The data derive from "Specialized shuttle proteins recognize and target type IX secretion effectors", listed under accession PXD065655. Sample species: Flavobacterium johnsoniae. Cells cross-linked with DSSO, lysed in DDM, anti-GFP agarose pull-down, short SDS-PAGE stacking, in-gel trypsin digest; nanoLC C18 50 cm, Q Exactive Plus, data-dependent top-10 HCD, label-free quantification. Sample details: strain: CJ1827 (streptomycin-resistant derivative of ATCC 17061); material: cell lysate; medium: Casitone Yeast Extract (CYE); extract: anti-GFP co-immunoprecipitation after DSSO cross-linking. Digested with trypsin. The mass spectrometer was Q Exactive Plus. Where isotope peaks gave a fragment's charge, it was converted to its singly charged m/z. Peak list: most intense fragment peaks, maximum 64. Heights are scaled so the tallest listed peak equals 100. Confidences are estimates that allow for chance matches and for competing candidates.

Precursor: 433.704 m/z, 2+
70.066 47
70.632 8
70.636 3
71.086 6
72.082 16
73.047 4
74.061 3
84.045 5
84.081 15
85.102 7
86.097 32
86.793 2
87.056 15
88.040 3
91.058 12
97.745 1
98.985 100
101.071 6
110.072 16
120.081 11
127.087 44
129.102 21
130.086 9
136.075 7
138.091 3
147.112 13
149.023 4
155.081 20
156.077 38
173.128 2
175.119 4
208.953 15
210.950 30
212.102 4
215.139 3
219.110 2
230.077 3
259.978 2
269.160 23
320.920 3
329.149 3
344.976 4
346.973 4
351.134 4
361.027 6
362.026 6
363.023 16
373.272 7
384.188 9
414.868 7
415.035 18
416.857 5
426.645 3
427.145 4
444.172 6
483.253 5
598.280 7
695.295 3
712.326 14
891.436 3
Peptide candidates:
1. GPNDVDLH (99%)
PTMs: none | Precursor neutral mass: 865.393 Da | Cleavage: one end was not made by the enzyme | Order not shown by the fragments: G1-P2
Labelled peaks: imm P = 70.066 | imm V = 72.082 | imm L/I = 86.097 | imm N = 87.056 | imm D = 88.040 | imm H = 110.072 | a2 = 127.087 | b2 = 155.081 | y1 = 156.077 | y2 = 269.160 | y3 = 384.188 | int NDVD = 444.172 | y4 = 483.253 | y5 = 598.280 | y6-NH3 = 695.295 | y6 = 712.326